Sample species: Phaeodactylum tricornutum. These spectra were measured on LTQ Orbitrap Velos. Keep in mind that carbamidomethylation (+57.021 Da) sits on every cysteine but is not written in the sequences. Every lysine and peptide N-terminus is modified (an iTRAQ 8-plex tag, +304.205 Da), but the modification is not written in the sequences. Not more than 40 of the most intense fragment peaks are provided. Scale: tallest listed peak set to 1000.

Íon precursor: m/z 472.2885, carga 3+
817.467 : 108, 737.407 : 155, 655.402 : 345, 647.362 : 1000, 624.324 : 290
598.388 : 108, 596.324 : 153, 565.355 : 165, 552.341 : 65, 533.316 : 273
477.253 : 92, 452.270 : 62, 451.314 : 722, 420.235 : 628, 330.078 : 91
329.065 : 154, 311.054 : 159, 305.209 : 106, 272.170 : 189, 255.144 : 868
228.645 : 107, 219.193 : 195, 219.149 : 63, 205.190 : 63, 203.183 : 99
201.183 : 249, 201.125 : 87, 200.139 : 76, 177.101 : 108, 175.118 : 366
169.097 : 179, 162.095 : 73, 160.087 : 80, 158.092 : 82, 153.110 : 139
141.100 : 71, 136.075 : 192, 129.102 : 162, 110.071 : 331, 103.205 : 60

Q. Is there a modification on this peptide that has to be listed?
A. No modifications to list.

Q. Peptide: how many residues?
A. 7 amino acid residues.

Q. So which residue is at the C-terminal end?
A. Lysine, symbol K.

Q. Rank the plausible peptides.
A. DINIGFK 0.99

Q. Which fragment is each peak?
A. 305.209 (whole tag); 420.235 (b1); 451.314 (y1); 533.316 (b2); 598.388 (y2); 647.362 (b3); 655.402 (y3); 817.467 (b5)

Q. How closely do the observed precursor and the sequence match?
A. The mass error is -0.3 ppm, as the calculated m/z is 472.2887.

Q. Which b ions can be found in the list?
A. b1, b2, b3 and b5.

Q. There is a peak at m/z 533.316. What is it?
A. m/z 533.316 is labelled b2, which refers to the first 2 residues (DI), charge 1+.